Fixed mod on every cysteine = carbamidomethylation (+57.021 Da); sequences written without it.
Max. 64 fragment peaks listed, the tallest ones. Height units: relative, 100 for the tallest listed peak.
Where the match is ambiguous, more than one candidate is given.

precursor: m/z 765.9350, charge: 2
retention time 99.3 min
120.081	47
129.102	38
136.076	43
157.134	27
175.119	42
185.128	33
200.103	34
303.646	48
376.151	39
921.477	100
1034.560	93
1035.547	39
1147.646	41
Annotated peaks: y1 +R (175.119); y7 (921.477); y8 +I (1034.560); y9 +L (1147.646); b2 +LA (185.128); a2 (157.134); AQ internal (200.103); immonium Y (136.076)
Candidate sequences:
#1 LAAQLILQNYLDR (90%)
Chemical formula: C69H115N19O20 | Mass error: -0.7 ppm | Bond coverage: 5 of 12 | Species: Streptococcus mutans

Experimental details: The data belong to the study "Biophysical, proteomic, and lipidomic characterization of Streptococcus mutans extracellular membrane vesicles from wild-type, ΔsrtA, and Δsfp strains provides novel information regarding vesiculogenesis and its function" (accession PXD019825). organism=Streptococcus mutans serotype C. Experimental condition: material: cytoplasmic membrane; medium: Terleckyj defined medium; genotype: sfp deletion. Cleaved with trypsin. What were the spectra measured on? Q Exactive HF.